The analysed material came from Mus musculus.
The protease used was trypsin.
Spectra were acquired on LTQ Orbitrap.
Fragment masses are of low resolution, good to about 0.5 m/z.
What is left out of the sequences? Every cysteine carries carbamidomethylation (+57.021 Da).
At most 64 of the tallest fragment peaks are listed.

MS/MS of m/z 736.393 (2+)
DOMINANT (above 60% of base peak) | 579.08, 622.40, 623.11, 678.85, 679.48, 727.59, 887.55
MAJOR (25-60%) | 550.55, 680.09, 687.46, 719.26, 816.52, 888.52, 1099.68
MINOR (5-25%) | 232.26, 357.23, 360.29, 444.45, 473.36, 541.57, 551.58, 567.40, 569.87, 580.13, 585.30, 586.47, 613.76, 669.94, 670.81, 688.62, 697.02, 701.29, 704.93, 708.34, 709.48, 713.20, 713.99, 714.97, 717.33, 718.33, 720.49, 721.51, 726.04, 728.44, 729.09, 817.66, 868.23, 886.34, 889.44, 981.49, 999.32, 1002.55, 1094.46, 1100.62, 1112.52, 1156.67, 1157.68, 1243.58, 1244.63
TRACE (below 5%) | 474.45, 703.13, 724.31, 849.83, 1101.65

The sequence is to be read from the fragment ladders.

A neutral mass of 1470.771 Da follows from the precursor at m/z 736.393 with charge 2+.

y ladder from the C-terminus, baseline water + proton = 19.018:
y2 232.26: +213.24 = maybe G + R, or N + V; order not shown
y3 360.29: +128.03 = K/Q
y4 473.36: +113.07 = L/I
y5 586.47: +113.11 = L/I
y6 687.46: +100.99 = T
y7 816.52: +129.06 = E
y8 887.55: +71.03 = A
y9 1002.55: +115.00 = D
y10 1099.68: +97.13 = P
y11 1156.67: +56.99 = G
y12 1243.58: +86.91 = S
From the end of the y ladder to the whole peptide (MH+): 228.20 = maybe D + L/I, or E + V, or M + P, or N + N; order not shown

b ions read from the N-terminal end; the starting point is a proton (1.007):
b ion 585.30: +584.29 = residues left unassigned
b ion 886.34: +301.04 = maybe D + W; order not shown
b ion 1112.52: +226.18 = maybe E + P, or L/I + L/I; order not shown
Mass difference, last b ion to MH+ minus H2O: 341.25 = residues left unassigned

Putting the steps together: [228.20 Da]SGPDAETLL(K/Q)[213.24 Da]. This is not a full sequence. L stands for leucine or isoleucine, which have the same mass.

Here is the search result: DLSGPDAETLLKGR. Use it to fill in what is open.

DL weighs 228.111, for the gap of 228.20.
GR weighs 213.123, for the gap of 213.24.
Peptide mass: 1470.768 Da (calculated).

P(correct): 99%
Fragment ions: 232.26 [y2], 360.29 [y3], 444.45 [y8 2+], 473.36 [y4], 474.45 [y4 13C], 541.57 [y10-H2O 2+], 550.55 [y10 2+], 567.40 [b6-H2O], 569.87 [y11-H2O 2+], 579.08 [y11 2+], 585.30 [b6], 586.47 [y5], 622.40 [y12 2+], 669.94 [y13-H2O 2+], 678.85 [y13 2+], 687.46 [y6], 688.62 [y6 13C], 727.59 [precursor-H2O 2+], 816.52 [y7], 817.66 [y7 13C], 886.34 [b9], 887.55 [y8], 888.52 [y8 13C], 981.49 [b10-H2O], 1002.55 [y9], 1099.68 [y10], 1100.62 [y10 13C], 1112.52 [b11], 1156.67 [y11], 1157.68 [y11 13C], 1243.58 [y12], 1244.63 [y12 13C]